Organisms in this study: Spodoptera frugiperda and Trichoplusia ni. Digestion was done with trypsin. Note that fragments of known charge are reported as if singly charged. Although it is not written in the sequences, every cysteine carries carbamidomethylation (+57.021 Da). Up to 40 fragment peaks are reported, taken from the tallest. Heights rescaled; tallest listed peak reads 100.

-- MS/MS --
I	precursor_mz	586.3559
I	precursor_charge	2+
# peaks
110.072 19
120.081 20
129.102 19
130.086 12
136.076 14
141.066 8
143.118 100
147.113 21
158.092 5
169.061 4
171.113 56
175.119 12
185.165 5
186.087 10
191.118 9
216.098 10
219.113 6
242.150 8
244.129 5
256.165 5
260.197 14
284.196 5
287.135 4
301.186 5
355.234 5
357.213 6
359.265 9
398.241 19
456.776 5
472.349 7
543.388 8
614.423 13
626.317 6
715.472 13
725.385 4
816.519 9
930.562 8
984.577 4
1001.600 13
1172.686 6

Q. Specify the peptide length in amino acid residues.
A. It contains 12 residues.

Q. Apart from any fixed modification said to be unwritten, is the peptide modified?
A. No, none.

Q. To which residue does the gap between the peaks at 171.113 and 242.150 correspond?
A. The gap comes to 71.037. The residue that fits is alanine (A), residue mass 71.037.

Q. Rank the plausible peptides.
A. AVANTTAALVLK
Estimated probability: 0.99

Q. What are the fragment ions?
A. 129.102 y1-H2O, 130.086 y1-NH3, 143.118 a2, 147.113 y1, 158.092 int AN-CO, 171.113 b2, 186.087 int AN, 216.098 int NT, 242.150 b3, 244.129 int TAA, 256.165 int AAL, 260.197 y2, 284.196 int ALV, 287.135 int ANT, 355.234 int AALV, 357.213 int TAAL, 359.265 y3, 456.776 y9-H2O++, 472.349 y4, 543.388 y5, 614.423 y6, 715.472 y7, 816.519 y8, 930.562 y9, 984.577 y10-NH3, 1001.600 y10